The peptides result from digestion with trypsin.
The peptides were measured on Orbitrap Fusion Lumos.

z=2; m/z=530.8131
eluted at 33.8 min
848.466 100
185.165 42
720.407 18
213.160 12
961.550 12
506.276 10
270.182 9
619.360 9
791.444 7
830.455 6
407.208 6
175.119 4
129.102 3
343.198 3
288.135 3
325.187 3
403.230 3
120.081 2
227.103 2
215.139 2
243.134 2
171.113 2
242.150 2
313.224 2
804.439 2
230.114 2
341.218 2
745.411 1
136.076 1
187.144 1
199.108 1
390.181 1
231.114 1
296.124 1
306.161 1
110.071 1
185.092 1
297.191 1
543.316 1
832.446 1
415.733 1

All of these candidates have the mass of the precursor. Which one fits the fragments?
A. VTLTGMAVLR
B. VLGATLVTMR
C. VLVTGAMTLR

B - VLGATLVTMR.

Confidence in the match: 0.99
Ion assignments: y1 (175.119); y2 (306.161); y3 (407.208); y4 (506.276); y5 (619.360); y6 (720.407); y7 (791.444); y8 (848.466); y9 (961.550); b2 (213.160); b3 (270.182); b4 (341.218); y3-NH3 (390.181); y8-H2O (830.455); y8-H2O++ (415.733); a2 (185.165); a4 (313.224); int. LG (171.113); int. TL-CO (187.144); int. TL (215.139); int. GAT (230.114); int. LGA (242.150); int. LGAT (343.198)